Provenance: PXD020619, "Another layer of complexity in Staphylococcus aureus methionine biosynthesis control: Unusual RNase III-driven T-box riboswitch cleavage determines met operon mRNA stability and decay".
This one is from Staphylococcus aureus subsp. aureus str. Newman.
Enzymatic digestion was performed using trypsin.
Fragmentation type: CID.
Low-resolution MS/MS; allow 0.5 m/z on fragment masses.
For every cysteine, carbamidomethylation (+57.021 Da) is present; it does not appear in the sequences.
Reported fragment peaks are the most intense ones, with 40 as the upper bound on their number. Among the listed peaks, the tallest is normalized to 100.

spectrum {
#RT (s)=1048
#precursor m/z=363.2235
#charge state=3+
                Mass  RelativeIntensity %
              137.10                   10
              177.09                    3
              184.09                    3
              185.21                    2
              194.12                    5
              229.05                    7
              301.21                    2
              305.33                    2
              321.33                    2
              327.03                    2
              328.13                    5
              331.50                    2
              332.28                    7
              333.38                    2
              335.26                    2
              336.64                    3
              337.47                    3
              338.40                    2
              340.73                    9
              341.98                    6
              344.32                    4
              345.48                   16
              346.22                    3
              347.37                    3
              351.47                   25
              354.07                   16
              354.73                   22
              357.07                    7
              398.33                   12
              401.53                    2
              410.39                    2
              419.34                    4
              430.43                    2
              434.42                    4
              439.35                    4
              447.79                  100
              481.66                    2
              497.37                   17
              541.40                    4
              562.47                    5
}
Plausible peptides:
1) GK[+8.0142]GFQGAIK[+8.0142]R[+10.0083] (confidence 0.99)
PTMs: a heavy SILAC label on K2, a heavy SILAC label on K9 and a heavy SILAC label on R10
Elemental formula: C29[13C]18H80N8[15N]8O12
Calculated mass: 1086.6508 Da
Mass error: -2.0 ppm
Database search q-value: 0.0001
Protein: Large ribosomal subunit protein uL3 (rplC, A6QJ92)
Residues: 124-133
Ion assignments: 321.33 -> y_2; 434.42 -> y_3; 562.47 -> y_5; 419.34 -> y_7(2+); 447.79 -> y_8(2+); 194.12 -> b_2; 398.33 -> b_4